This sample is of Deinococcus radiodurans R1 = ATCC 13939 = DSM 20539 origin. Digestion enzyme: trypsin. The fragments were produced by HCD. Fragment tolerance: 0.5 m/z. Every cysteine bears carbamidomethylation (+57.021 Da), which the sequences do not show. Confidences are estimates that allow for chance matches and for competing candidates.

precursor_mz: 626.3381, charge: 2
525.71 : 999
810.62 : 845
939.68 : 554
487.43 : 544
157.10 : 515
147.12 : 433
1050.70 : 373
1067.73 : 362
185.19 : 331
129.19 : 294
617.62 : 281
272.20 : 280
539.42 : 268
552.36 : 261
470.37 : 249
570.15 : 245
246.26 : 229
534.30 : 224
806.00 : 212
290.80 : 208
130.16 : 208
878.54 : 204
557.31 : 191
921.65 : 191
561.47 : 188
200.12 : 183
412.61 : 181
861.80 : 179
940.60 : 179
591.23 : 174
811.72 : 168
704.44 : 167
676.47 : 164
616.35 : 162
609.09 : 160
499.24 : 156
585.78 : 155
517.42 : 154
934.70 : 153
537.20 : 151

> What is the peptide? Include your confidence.
LAQEGEHLQVK (very high)

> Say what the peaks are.
147.12 = y1, 246.26 = y2, 487.43 = y4, 810.62 = y7, 939.68 = y8, 1067.73 = y9, 534.30 = y9^2, 570.15 = y10^2, 185.19 = b2, 499.24 = b5, 878.54 = b8, 129.19 = y1-18, 921.65 = y8-18, 157.10 = a2, 470.37 = y4-17 or y8^2, 617.62 = precursor-18^2, 811.72 = y7 iso1, 940.60 = y8 iso1

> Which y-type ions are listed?
y1, y2, y4, y7, y8, y9 and y10.

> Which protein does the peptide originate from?
DUF2171 domain-containing protein (DR_1261, Q9RUW9), residues 17 to 27.

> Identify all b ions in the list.
b2, b5 and b8.

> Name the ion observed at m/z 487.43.
m/z 487.43 represents y4, namely the last 4 residues (LQVK), charge 1+.